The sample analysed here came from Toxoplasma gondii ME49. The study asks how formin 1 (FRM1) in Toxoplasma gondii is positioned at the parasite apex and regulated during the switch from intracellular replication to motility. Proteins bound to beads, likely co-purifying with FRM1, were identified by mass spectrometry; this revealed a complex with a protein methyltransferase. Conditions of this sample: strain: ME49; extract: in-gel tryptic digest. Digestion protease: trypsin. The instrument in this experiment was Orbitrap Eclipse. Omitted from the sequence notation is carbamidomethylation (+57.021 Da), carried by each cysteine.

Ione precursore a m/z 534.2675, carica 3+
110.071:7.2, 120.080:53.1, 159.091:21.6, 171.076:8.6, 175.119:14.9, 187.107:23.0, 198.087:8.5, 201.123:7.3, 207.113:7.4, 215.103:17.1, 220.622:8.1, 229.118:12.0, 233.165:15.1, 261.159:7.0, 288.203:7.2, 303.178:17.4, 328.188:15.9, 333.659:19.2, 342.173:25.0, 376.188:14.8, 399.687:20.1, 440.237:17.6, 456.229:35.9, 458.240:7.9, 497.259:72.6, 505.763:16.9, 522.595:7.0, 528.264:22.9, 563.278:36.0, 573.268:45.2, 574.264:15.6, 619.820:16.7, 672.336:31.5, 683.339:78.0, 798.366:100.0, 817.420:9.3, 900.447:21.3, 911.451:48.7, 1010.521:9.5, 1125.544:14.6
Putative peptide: QSFLDVLDWGHQR [99%]
Chemical formula: C72H105N21O21; Mass error: +0.8 ppm; Matched intensity: 94%; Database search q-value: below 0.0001; Species: Toxoplasma gondii; Neutral mass: 1599.781 Da
Identified fragments: immonium H 110.071 | immonium F 120.080 | immonium W 159.091 | y1 175.119 | internal DV-28 187.107 | b2-18 198.087 | internal LD-28 201.123 | internal DV 215.103 | y3^2+ 220.622 | internal LD 229.118 | internal FL-28 233.165 | internal FL 261.159 | y2 303.178 | internal LDV 328.188 | y5-17^2+ 333.659 | y5^2+ 342.173 | internal FLD 376.188 | y6^2+ 399.687 | y3 440.237 | y7^2+ 456.229 | b4-18 458.240 | y4 497.259 | y8^2+ 505.763 | parent-18^3+ 528.264 | y9^2+ 563.278 | b5-18 573.268 | y10^2+ 619.820 | b6-18 672.336 | y5 683.339 | y6 798.366 | b8-18 900.447 | y7 911.451 | y8 1010.521 | y9 1125.544